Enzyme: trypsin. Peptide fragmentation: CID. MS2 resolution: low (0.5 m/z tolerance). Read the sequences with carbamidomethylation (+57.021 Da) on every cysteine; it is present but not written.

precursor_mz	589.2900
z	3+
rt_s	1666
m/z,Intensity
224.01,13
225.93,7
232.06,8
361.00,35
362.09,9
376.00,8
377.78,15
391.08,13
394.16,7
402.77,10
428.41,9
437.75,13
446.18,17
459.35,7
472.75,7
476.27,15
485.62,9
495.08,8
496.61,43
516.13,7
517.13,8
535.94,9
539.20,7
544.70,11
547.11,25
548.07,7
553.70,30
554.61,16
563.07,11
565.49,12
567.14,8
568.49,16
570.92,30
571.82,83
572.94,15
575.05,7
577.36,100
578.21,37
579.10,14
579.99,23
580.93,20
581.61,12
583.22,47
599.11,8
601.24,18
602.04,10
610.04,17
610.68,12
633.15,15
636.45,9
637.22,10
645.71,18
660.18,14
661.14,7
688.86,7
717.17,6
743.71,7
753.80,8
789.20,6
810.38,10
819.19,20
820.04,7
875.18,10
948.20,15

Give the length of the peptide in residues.
Number of residues: 16.

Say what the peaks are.
y4+ 476.27 | y5+ 547.11 | y6+ 660.18 | y8+ 875.18 | y12++ 633.15 | b6+ 717.17 | b7++ 402.77 | b8++ 446.18 | b10++ 553.70 | b11++ 610.04 | b12++ 645.71 | b15++ 810.38 | y9-H2O++ 472.75 | y10-H2O++ 516.13 | b2-H2O+ 225.93 | b10-H2O++ 544.70 | b11-H2O++ 601.24 | b14-H2O++ 743.71 | prec-H2O+++ 583.22 | y5+ M+1 548.07 | y6+ M+1 661.14

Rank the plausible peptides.
* SREETNSSNTLATLDK (secure)

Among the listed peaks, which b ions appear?
b6, b7, b8, b10, b11, b12 and b15.